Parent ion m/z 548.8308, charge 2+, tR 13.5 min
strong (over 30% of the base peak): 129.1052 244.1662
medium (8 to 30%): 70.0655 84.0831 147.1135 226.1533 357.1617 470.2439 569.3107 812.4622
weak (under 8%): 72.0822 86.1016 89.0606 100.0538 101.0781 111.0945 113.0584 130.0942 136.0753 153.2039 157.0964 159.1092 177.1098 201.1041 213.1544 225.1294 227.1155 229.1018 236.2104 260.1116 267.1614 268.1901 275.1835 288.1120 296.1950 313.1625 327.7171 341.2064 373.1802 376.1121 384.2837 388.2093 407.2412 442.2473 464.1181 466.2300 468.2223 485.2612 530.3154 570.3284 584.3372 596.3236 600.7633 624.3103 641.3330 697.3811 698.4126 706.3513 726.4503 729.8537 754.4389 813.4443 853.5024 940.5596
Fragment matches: 147.1135 -> y1, 244.1662 -> y2, 812.4622 -> y7, 940.5596 -> y8, 157.0964 -> b2, 641.3330 -> b6, 754.4389 -> b7, 853.5024 -> b8, 226.1533 -> y2-H2O, 698.4126 -> y6-NH3, 624.3103 -> b6-NH3, 129.1052 -> a2, 201.1041 -> internal PM-CO, 229.1018 -> internal PM, 357.1617 -> internal PMQ, 470.2439 -> internal PMQL, 485.2612 -> internal KPMQ, 569.3107 -> internal PMQLV, 70.0655 -> imm(P), 72.0822 -> imm(V), 84.0831 -> imm(K-NH3)
Peptide call: GVKPMQLVPK
Confidence in the match: 0.99
Precursor error: -0.4 ppm | Share of listed intensity explained: 72% | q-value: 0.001 | Termini: one end was not made by the enzyme

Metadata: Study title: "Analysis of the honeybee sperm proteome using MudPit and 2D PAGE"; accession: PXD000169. Species of origin: Apis mellifera. Digestion: trypsin.